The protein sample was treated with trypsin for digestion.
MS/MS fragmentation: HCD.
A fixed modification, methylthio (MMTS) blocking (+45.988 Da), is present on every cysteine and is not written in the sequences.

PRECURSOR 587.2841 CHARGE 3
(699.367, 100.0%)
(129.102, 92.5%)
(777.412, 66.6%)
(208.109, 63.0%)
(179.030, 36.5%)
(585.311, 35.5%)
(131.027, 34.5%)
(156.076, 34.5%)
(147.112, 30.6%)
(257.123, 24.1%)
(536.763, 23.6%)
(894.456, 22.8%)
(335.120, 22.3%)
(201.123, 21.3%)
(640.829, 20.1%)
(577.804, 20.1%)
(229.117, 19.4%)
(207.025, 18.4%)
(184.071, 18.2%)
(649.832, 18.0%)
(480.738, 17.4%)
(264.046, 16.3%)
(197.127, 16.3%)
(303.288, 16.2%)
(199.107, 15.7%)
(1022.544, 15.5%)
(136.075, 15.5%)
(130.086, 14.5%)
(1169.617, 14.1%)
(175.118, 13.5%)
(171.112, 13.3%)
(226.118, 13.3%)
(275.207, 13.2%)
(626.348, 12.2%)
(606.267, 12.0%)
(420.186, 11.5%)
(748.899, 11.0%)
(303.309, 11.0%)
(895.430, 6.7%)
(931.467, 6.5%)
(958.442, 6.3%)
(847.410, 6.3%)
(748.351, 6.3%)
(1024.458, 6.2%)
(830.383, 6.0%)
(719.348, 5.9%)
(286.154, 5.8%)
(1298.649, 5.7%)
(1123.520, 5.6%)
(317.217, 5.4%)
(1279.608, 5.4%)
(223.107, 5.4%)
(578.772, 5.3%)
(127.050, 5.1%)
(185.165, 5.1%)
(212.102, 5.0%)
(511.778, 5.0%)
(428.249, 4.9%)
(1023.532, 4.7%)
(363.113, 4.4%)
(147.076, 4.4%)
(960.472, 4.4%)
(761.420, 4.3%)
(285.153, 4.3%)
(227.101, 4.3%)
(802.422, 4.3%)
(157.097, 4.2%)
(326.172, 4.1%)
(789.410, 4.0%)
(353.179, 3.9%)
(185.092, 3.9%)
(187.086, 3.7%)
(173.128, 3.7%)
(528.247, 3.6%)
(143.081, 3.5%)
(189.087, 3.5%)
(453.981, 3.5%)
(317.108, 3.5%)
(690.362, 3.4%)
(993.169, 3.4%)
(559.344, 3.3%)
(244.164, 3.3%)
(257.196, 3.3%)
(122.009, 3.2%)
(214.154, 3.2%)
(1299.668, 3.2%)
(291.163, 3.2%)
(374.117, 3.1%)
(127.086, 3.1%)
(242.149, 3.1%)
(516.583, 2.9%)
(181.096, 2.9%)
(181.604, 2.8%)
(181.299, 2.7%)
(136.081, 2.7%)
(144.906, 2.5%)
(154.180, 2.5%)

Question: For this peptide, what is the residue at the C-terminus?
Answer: The residue is lysine (K).

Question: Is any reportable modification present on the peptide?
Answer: Modifications to report: none.

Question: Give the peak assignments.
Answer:
mz,ion
147.11,y1 +K
275.21,y2 +K
894.46,y7
1022.54,y8 +K
511.78,y8++
1169.62,y9 +F
585.31,y9++
1298.65,y10 +E
649.83,y10++
699.37,y11++ +V
748.90,y12++ +V
777.41,y13++ +G
207.03,b2 +GC
264.05,b3 +G
363.11,b4 +V
129.10,y1-H2O
130.09,y1-NH3
257.20,y2-H2O
761.42,y6-H2O
640.83,y10-H2O++
690.36,y11-H2O++
179.03,a2
335.12,a4
374.12,internal-DEE

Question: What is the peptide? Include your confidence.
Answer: GCGVVEFKDEEFVKK (99%)

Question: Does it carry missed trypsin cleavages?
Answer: Yes; the enzyme missed 2, after K8 and K14.

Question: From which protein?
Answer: Myelin expression factor 2 (Myef2, Q8C854), residues 133 to 147.

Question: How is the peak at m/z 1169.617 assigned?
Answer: m/z 1169.617 is assigned as y9, that is, the last 9 residues (FKDEEFVKK), charge 1+.